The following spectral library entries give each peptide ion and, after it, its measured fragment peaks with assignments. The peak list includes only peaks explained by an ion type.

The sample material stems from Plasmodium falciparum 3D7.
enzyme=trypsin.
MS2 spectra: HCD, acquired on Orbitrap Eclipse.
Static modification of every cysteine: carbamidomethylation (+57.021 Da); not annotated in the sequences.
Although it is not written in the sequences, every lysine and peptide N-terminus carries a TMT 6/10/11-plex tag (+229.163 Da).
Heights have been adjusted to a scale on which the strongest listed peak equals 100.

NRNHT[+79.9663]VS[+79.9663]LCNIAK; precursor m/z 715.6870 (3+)
{447.31, 100.0} <y2>
{230.17, 96.4} <tag ion>
{376.28, 66.1} <y1>
{834.47, 31.4} <y5>
{674.44, 30.7} <y4>
{560.40, 27.1} <y3>
{110.07, 25.8} <immonium H>
{467.26, 25.1} <b6-98^2>
{1016.58, 19.9} <y7-98>
{376.21, 12.7} <b4^2>
{751.42, 11.3} <b4>
{597.33, 10.9} <b3-17>
{1115.64, 10.9} <y8-98>
{307.68, 10.8} <b3^2>
{614.36, 10.6} <b3>
{723.42, 9.5} <a4>
{947.56, 9.3} <y6>
{500.31, 8.8} <b2>
{344.21, 8.3} <b1>
{275.08, 7.8} <int(CN)>
{734.39, 7.5} <b4-17>
{367.70, 7.2} <b4-17^2>
{250.66, 7.1} <b2^2>
{657.41, 6.5} <y4-17>
Probability: 0.99

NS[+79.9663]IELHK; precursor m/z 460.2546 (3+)
{376.28, 100.0} <y1>
{110.07, 59.6} <immonium H>
{257.17, 58.9} <y2^2>
{230.17, 55.1} <tag ion>
{655.36, 54.1} <b4-98>
{513.34, 49.6} <y2>
{413.23, 49.2} <b2-98>
{526.32, 44.4} <b3-98>
{344.21, 20.7} <b1>
{768.45, 9.3} <b5-98>
{626.42, 8.8} <y3>
{753.34, 7.2} <b4>
{316.22, 5.5} <a1>
{251.15, 4.8} <int(LH)>
{313.71, 4.5} <y3^2>
{755.46, 3.7} <y4>
{511.21, 3.7} <b2>
{495.32, 3.3} <y2-18>
{359.25, 3.0} <y1-17>
{737.45, 3.0} <y4-18>
{223.16, 2.6} <int(LH-28)>
{427.60, 2.3} <prec-98^3>
{369.23, 2.1} <y4-18^2>
{725.34, 2.0} <a4>
Probability: 0.95